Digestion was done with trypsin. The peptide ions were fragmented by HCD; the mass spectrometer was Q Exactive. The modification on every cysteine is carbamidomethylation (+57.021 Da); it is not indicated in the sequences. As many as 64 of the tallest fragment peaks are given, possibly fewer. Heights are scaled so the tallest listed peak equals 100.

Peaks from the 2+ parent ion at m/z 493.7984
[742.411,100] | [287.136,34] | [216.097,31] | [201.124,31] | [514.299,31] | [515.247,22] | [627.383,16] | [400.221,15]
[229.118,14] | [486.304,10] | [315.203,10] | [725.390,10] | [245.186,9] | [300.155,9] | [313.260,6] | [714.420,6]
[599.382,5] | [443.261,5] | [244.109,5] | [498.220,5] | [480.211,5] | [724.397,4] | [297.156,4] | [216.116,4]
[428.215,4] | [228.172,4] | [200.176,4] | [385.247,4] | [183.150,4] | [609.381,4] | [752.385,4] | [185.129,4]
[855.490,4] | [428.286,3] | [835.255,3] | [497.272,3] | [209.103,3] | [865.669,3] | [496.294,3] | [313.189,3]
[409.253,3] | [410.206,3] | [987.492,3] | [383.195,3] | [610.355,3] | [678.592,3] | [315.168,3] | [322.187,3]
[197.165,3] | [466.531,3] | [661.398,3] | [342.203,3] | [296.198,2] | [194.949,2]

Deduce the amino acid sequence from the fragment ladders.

The precursor sits at m/z 493.7984 with charge 2+, so the neutral mass is 985.582 Da.

b ions: N-terminus first, starting mass one proton (1.007):
b2 228.172: +227.165 = possibly K + V
b3 315.203: +87.031 = S
b4 443.261: +128.058 = Q
b5 514.299: +71.038 = A
b6 627.383: +113.084 = L/I
b7 742.411: +115.028 = D
b8 855.490: +113.079 = L/I
Step from the last b ion to MH+ less water: 113.09 = L/I

Sequence with mass gaps: [227.165]SQALDLL. L is written for L/I.

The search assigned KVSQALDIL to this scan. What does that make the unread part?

The gap of 227.165 is KV, calculated 227.163.
Its calculated mass is 985.581 Da, and the precursor gives 985.582.

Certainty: 99%
Fragment annotation:
int. AL	185.13
a2	200.18
int. LD-CO	201.12
int. SQ	216.10
b2	228.17
int. LD	229.12
y2	245.19
int. SQA	287.14
int. VSQ-H2O	297.16
int. ALD	300.16
int. QAL	313.19
int. VSQ	315.17
b3	315.20
y3-H2O	342.20
int. SQAL	400.22
int. QALD	428.22
b4	443.26
a5	486.30
b5-H2O	496.29
b5-NH3	497.27
b5	514.30
b6-NH3	610.36
b6	627.38
a7	714.42
b7-H2O	724.40
b7-NH3	725.39
b7	742.41
b8	855.49